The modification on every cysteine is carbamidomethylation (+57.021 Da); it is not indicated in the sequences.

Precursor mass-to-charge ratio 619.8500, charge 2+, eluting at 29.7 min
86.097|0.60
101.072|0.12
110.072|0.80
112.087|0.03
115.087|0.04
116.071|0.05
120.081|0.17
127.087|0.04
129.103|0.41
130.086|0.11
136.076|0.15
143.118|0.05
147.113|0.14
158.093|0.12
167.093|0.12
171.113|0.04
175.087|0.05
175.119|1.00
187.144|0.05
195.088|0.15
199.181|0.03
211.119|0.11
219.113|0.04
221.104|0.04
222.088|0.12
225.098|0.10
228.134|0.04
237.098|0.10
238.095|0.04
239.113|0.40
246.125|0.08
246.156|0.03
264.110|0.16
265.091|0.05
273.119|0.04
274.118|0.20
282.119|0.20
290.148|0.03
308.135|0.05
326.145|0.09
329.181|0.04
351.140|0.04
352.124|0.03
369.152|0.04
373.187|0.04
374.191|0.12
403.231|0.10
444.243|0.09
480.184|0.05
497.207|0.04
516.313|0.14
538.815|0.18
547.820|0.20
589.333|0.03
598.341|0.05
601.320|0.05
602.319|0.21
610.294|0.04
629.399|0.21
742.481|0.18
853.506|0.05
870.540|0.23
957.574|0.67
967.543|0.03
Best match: (carb)-THSQLLIIDR
Confidence: 90%
Mods: carbamylation on the N-terminus
Chemical formula: C53H91N17O17
Calculated mass: 1237.6779 Da
Precursor mass error: +6.1 ppm
Matched intensity: 59%
Bond coverage: 9 of 9
Source protein: Syntaxin-binding protein 3 (STXBP3, O00186)
Position in protein: 231-240
Taxon: Homo sapiens
Observed mass: 1237.685 Da
Ions assigned: imm(L/I) 86.097; imm(Q) 101.072; imm(H) 110.072; imm(R-NH3) 112.087; y1-NH3 158.093; y1 175.119; internal HS 225.098; b2-H2O 264.110; y2-NH3 273.119; b2 282.119; y2 290.148; internal SQL 329.181; b3-H2O 351.140; b3 369.152; y3 403.231; b4-NH3 480.184; b4 497.207; y4 516.313; y9-H2O++ 538.815; y9++ 547.820; b5 610.294; y5 629.399; y6 742.481; y7 870.540; y8 957.574

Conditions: This sample is of Homo sapiens origin. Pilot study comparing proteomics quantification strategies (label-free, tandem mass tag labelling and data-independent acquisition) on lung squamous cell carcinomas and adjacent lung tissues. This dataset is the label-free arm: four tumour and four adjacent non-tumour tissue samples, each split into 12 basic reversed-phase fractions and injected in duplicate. Recorded for this sample: material: lung tissue; clinical group: adjacent non-tumor lung; method: label-free LC-MS/MS, Q Exactive, basic reversed-phase fractionation; fraction: bRPLC fraction 04. The digestion used trypsin. Which fragmentation method? HCD.